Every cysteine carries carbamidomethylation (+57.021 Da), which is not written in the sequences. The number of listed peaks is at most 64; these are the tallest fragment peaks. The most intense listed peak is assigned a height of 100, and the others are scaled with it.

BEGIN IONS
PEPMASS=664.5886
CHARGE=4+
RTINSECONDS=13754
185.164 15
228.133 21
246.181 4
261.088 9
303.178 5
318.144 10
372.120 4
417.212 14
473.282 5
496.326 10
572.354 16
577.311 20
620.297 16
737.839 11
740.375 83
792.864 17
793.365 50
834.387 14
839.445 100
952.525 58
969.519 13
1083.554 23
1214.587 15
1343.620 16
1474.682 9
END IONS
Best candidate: KFFPGYVLVQM[Oxidation]DMNEGTWHLVK, moderate; else KFFPGYVLVQMDM[Oxidation]NEGTWHLVK, very weak
Positional isomers that this scan does not fully resolve.
Protein's organism: Pseudomonas putida | Precursor neutral mass: 2654.325 Da
Labelled peaks under the best match:
839.445  b7
740.375  b6
952.525  b8
1083.554  y9
228.133  int VQ
577.311  b5
1214.587  y10
417.212  int PGYV
969.519  y8
318.144  int PGY
496.326  y4
246.181  y2

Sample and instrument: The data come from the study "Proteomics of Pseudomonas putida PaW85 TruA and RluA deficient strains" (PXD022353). The origin of the sample is Pseudomonas putida KT2440. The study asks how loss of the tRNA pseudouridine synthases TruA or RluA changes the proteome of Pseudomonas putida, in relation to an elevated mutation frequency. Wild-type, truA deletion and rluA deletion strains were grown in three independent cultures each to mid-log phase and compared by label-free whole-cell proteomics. Experimental condition: strain: PaW85 (KT2440 isogenic); material: whole cells; genotype: truA deletion; medium: M9 glucose + casamino acids; time: mid-log phase. Digestion enzyme: trypsin. Mass spectrometer used: LTQ Orbitrap XL.